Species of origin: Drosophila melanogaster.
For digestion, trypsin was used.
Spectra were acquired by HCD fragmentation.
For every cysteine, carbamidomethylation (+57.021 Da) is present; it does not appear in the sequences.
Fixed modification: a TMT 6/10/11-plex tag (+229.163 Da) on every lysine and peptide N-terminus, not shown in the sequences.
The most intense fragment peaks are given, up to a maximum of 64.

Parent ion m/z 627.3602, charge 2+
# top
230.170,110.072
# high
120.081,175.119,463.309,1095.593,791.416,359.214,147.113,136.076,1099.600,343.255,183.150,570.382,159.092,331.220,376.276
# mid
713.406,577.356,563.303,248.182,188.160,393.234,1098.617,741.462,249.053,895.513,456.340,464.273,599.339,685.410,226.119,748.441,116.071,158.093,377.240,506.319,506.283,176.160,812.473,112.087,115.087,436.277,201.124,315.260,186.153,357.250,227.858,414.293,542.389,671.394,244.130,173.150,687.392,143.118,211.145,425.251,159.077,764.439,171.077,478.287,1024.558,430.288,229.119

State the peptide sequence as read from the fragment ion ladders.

Taking the precursor at m/z 627.3602 with its charge of 2+, we get a neutral mass of 1252.706 Da.

The y series is read from the C-terminus and starts from water plus a proton (19.018):
y1 376.276: +357.258 = K(+229.16)
y2 463.309: +87.033 = S
y 748.441: +285.132 = a gap, perhaps E + R, or V + W
y 895.513: +147.072 = F
End of the y ladder to MH+: 358.20 = E with the terminal +229.16

b ions read from the N-terminal end; the starting point is a proton (1.007):
b1 359.214: +358.207 = E with the terminal +229.16
b2 506.283: +147.069 = F
b3 563.303: +57.020 = G
b5 791.416: +228.113 = a gap, perhaps D + L/I, or E + V, or M + P
Step from the last b ion to MH+ less water: 444.29 = a gap, perhaps K(+229.16) + S

Sequence with mass gaps: EFG{228.113}SK.

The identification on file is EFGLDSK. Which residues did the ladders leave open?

- LD: calculated 228.111, observed 228.113
Total: 1252.707 Da calculated, 1252.706 Da from the precursor.

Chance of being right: 0.98
Peak labels:
230.170	cleaved tag
120.081	imm F
463.309	y2
791.416	b5
359.214	b1
331.220	a1
376.276	y1
563.303	b3
895.513	y6
748.441	y5
506.283	b2
478.287	a2